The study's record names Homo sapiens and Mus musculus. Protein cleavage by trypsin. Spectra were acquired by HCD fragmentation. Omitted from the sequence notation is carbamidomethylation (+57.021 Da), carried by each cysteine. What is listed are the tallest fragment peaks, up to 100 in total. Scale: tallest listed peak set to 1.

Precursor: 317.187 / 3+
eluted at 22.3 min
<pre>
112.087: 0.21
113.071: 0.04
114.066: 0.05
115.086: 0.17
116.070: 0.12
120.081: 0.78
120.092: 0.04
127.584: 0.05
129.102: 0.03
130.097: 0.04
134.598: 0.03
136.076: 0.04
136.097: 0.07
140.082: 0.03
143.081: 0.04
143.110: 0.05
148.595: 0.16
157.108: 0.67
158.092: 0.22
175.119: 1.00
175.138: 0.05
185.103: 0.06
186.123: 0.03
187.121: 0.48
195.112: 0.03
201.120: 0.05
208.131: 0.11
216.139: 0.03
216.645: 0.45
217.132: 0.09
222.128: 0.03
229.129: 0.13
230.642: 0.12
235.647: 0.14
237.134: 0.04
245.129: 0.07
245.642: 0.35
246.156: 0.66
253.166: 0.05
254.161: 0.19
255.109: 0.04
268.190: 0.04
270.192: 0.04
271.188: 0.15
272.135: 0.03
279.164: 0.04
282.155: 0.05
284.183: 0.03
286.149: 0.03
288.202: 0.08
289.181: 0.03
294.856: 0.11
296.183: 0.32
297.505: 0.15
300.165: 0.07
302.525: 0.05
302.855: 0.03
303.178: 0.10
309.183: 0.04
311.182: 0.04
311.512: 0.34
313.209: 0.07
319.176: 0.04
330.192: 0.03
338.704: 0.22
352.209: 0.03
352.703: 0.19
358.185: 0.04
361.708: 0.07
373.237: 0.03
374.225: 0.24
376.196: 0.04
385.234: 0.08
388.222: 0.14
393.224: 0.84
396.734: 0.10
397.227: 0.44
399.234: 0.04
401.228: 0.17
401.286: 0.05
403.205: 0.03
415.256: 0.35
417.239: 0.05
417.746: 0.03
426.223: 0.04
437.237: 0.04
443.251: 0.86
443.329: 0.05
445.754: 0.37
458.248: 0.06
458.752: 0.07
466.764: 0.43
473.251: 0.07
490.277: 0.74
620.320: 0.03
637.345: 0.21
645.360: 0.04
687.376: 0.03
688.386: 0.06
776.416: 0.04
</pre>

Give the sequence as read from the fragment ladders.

For precursor m/z 317.187 and charge 3+: neutral mass 948.539 Da.

The y series is read from the C-terminus and starts from water plus a proton (19.018):
y1 175.119: +156.101 = R
y2 246.156: +71.037 = A
y3 393.224: +147.068 = F
y4 490.277: +97.053 = P
y5 637.345: +147.068 = F
What remains between the final y ion and the whole peptide (MH+)? 312.20 = a mass that would fit R + R

What the steps support is (312.20 Da)FPFAR; they leave the rest open.

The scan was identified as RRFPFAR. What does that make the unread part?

312.20 Da is RR, whose residues add up to 312.202.
Whole peptide: calculated 948.541 Da, measured 948.539.

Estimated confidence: very strong, 99%
Peak labels:
mz,ion
175.12,y1
246.16,y2
393.22,y3
490.28,y4
245.64,y4++
637.35,y5
319.18,y5++
397.23,y6++
313.21,b2
157.11,b2++
230.64,b3++
352.70,b5++
388.22,b6++
158.09,y1-NH3
229.13,y2-NH3
376.20,y3-NH3
473.25,y4-NH3
620.32,y5-NH3
776.42,y6-NH3
296.18,b2-NH3
148.60,b2-NH3++
443.25,b3-NH3
222.13,b3-NH3++
687.38,b5-NH3
311.18,p-H2O+++
311.51,p-NH3+++
217.13,int FP-CO
245.13,int FP
401.23,int RFP
112.09,imm(R-NH3)
120.08,imm(F)